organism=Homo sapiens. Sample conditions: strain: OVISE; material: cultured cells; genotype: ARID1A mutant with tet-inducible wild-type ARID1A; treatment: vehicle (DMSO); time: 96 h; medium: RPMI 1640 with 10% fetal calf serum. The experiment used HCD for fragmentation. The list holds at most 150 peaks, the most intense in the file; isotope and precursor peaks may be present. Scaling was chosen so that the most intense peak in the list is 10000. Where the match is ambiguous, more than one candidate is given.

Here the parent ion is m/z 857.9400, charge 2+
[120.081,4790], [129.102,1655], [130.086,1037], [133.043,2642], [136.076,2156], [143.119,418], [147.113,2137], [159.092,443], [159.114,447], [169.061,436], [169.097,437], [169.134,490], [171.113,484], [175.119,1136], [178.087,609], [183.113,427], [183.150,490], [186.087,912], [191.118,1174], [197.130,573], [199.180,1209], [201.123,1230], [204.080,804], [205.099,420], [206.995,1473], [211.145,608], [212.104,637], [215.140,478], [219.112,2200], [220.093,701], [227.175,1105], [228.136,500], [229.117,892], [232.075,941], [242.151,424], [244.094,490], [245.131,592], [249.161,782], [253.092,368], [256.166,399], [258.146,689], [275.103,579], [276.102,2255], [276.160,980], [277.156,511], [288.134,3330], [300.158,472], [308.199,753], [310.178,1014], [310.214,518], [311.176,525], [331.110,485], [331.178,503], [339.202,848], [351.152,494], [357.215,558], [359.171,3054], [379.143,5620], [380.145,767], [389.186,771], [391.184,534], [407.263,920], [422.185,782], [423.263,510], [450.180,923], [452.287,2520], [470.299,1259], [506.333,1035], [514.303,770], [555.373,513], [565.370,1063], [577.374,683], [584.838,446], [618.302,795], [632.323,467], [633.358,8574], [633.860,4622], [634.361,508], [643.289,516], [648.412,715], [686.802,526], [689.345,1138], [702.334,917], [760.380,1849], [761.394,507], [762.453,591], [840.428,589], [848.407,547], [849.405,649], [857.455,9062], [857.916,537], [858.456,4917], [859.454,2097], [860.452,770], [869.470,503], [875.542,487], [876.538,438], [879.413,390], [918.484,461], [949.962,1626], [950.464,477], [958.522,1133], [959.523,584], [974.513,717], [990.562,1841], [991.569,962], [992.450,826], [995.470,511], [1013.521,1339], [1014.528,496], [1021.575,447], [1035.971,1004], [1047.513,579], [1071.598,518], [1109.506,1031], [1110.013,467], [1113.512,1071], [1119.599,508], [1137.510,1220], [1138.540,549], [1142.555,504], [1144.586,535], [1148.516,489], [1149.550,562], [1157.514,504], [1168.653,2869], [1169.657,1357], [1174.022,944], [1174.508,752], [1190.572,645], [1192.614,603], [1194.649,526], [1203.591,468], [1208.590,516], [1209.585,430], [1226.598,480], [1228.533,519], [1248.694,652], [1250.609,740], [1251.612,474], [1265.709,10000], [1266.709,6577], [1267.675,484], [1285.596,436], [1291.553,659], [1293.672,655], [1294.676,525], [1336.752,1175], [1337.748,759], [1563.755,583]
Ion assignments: imm F (120.08), y1-H2O (129.10), y1-NH3 (130.09), imm C(cam) (133.04), y1 (147.11), a2 (191.12), b2 (219.11), int. VAA (242.15), y2-H2O (258.15), y2 (276.16), int. PPL (308.20), int. PLV (310.21), a3 (351.15), b3 (379.14), b3 iso1 (380.15), y3 (391.18), int. PPLV (407.26), a4 (422.19), b4 (450.18), int. PPLVV (506.33), int. PPLVVA (577.37), y11²⁺ (584.84), y5 (618.30), y12²⁺ (633.36), y12²⁺ iso1 (633.86), y12²⁺ iso2 (634.36), y6 (689.35), y7 (760.38), y9 (958.52), y9 iso1 (959.52), y10 (1071.60), y11 (1168.65), y11 iso1 (1169.66), y12-NH3 (1248.69), y12 (1265.71), y12 iso1 (1266.71), y13 (1336.75), y13 iso1 (1337.75)
Peptide: FAC[+57.0215]APPLVVAANIDEK (confidence 99%)
Modified residues: carbamidomethylation on C3 | Chemical formula: C77H123N19O23S | Monoisotopic mass: 1713.8760 Da | Error: -6.1 ppm | Bond coverage: 12 of 15 | Taxon: Homo sapiens